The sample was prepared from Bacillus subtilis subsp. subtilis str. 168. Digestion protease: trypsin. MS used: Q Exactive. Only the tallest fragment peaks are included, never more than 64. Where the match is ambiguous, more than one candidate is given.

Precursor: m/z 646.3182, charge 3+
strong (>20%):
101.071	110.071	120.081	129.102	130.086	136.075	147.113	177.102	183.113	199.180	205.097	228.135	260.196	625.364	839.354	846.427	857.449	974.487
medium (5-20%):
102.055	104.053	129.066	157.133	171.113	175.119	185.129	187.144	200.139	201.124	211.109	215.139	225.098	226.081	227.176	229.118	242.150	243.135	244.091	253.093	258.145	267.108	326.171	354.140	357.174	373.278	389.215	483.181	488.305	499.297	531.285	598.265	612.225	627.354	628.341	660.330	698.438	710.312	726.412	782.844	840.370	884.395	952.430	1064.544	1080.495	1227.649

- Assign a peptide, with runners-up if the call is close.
  LNESHEELQMTHDLLK
Confidence: confident

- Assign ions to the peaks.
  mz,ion
147.113,y1
129.102,y1-18
130.086,y1-17
110.071,immonium H
228.135,b2
857.449,y7
839.354,b7
199.180,internal-LL-28
101.071,immonium Q
260.196,y2
625.364,y5
215.139,internal-EL-28
354.140,internal-ESH
726.412,y6
488.305,y4
225.098,internal-SH
229.118,internal-DL
243.135,internal-EL
200.139,a2
782.844,b13^2
1080.495,b9
227.176,internal-LL
373.278,y3
952.430,b8
253.093,internal-HD
211.109,b2-17
201.124,internal-DL-28
710.312,b6
242.150,internal-LQ
102.055,immonium E
187.144,y3^2
244.091,internal-NE
483.181,internal-ESHE
1227.649,y10
104.053,immonium M
267.108,internal-HE
357.174,b3
226.081,internal-NE-18

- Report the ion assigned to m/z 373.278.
  m/z 373.278 is labelled y3, which refers to the last 3 residues (LLK), charge 1+.

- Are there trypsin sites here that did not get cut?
  No missed cleavages.

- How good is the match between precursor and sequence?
  Referenced to the computed m/z of 646.3193, the error is -1.7 ppm.

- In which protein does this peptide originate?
  Peptide chain release factor 2 (prfB, P28367), residues 72 to 87.